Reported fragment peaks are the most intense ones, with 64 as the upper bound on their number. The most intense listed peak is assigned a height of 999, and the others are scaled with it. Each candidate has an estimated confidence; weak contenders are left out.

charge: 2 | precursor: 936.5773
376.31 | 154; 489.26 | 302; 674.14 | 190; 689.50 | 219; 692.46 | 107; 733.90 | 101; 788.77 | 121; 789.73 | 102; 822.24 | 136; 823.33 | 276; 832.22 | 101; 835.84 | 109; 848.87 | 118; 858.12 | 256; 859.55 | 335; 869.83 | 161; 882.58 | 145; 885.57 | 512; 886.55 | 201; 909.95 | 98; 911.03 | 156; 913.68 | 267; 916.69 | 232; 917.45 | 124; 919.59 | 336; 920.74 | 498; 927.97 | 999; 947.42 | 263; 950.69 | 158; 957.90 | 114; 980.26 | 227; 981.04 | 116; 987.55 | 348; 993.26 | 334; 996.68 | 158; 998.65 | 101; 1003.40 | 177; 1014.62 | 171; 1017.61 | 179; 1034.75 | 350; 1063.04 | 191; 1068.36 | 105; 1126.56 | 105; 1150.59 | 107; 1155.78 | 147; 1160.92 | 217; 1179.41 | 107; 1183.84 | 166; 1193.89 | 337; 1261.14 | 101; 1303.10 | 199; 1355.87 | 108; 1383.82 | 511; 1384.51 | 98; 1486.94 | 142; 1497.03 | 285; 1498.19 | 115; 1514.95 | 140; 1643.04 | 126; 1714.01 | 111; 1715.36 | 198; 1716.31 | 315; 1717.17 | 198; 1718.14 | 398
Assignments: [(376.31, "y1"), (489.26, "y2"), (689.50, "y4"), (692.46, "b10(2+)"), (788.77, "y5"), (859.55, "b5"), (885.57, "y6"), (886.55, "y6 M+1"), (927.97, "parent-H2O(2+)"), (987.55, "b6"), (996.68, "y7-NH3"), (1155.78, "a8"), (1160.92, "y8"), (1183.84, "b8"), (1355.87, "y10-NH3 or a10"), (1383.82, "b10"), (1486.94, "y11"), (1497.03, "b11"), (1498.19, "b11 M+1")]
Call: (+229.16)-RNVIFQPVAELK(+229.16)
Confidence: 0.99
Alternative assignments: n/a
PTMs: a TMT 6/10/11-plex tag on the N-terminus and a TMT 6/10/11-plex tag on K12
Elemental formula: C81[13C]8H148N20[15N]2O21
Bond coverage: 8 of 11
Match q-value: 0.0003
Observed mass: 1871.140 Da
Order not fixed by the main ion series: N2-I4, A9-E10

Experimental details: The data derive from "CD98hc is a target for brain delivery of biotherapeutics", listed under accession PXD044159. Sample origin: Homo sapiens. Enzymatic digestion was performed using trypsin. Data were collected with CID fragmentation on Orbitrap Fusion. Expect fragment mass errors of up to 0.5 m/z.